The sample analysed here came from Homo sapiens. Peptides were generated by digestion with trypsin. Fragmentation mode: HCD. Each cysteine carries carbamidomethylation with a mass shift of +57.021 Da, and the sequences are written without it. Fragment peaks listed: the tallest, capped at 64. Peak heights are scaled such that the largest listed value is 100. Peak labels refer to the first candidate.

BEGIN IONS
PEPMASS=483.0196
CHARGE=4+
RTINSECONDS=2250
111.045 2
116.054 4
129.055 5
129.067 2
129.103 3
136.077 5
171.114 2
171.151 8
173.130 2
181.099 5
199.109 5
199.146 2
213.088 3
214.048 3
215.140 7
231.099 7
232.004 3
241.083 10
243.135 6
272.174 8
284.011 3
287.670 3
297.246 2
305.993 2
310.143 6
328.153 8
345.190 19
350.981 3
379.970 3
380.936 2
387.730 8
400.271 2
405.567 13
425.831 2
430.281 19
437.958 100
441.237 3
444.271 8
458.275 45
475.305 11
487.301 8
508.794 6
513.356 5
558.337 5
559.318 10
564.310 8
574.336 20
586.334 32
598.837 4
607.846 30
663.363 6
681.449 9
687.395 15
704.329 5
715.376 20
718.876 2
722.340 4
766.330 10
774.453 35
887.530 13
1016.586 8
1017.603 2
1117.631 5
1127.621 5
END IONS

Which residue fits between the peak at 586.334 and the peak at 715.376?
The spacing of 129.042 matches glutamate (E), whose residue mass is 129.043.

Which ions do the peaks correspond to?
272.17 y2+, 400.27 y3+, 487.30 y4+, 574.34 y5+, 287.67 y5++, 774.45 y7+, 387.73 y7++, 887.53 y8+, 444.27 y8++, 1016.59 y9+, 508.79 y9++, 1117.63 y10+, 559.32 y10++, 607.85 y11++, 405.57 y11+++, 345.19 b3+, 458.28 b4+, 586.33 b5+, 715.38 b6+, 598.84 y11-H2O++, 663.36 y12-H2O++, 430.28 a4+, 558.34 a5+, 171.11 int. PT-CO, 181.10 int. PT-H2O, 199.11 int. PT, 213.09 int. TE-H2O, 215.14 int. EI-CO, 231.10 int. TE, 243.14 int. EI, 310.14 int. EPT-H2O, 328.15 int. EPT, 441.24 int. PTEI

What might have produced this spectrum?
1. RTSIQEPTEISLSSKPR | 99%

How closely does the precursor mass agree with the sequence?
Error in ppm: +8.6 (calculated m/z 483.0155).

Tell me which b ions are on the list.
b3, b4, b5 and b6.

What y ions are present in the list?
y2, y3, y4, y5, y7, y8, y9, y10 and y11.